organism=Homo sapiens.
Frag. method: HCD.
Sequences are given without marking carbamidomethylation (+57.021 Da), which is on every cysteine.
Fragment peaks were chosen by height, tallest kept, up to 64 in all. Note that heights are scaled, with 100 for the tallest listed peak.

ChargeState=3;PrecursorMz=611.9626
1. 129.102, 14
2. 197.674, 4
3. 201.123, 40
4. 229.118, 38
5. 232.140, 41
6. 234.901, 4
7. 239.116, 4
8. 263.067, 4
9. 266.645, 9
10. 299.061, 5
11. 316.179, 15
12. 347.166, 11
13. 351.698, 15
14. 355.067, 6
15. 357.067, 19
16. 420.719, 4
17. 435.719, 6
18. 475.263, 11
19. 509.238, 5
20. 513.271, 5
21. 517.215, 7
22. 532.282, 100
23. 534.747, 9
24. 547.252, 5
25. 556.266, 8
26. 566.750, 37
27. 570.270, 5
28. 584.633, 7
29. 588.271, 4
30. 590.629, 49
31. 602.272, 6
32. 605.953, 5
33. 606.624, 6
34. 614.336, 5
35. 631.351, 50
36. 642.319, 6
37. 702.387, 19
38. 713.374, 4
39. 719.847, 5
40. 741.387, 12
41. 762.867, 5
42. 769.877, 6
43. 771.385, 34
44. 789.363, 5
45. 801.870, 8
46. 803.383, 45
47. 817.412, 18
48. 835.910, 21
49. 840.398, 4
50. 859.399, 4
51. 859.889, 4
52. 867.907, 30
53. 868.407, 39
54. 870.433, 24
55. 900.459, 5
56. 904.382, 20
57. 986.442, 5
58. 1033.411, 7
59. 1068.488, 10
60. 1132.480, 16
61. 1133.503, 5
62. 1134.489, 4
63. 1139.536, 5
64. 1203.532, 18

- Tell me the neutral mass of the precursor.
  A neutral mass of 1832.866 Da follows from (m/z − 1.00728) × 3.

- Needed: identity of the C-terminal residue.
  Residue: arginine (R).

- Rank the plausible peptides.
  - VEGAREVEM[Oxidation]DAVGKDGR (confident)

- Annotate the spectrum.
  232.14 = y2, 347.17 = y3, 475.26 = y4, 532.28 = y5, 266.65 = y5++, 631.35 = y6, 316.18 = y6++, 702.39 = y7, 351.70 = y7++, 817.41 = y8, 547.25 = y10++, 803.38 = y15++, 867.91 = y16++, 229.12 = b2, 513.27 = b5, 642.32 = b6, 741.39 = b7, 870.43 = b8, 435.72 = b8++, 509.24 = b9++, 1132.48 = b10, 566.75 = b10++, 1203.53 = b11, 602.27 = b11++, 801.87 = b15++, 588.27 = y11-NH3++, 771.39 = y15-CH4SO++, 835.91 = y16-CH4SO++, 859.40 = y16-NH3++, 1068.49 = b10-CH4SO, 1139.54 = b11-CH4SO, 201.12 = a2, 590.63 = prec-CH4SO+++, 605.95 = prec-H2O+++, 263.07 = M[Oxidation]D internal, 868.41 = y16++ isotope

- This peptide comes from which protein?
  Carbamoyl-phosphate synthase [ammonia], mitochondrial (CPS1, P31327), residues 1170 to 1186.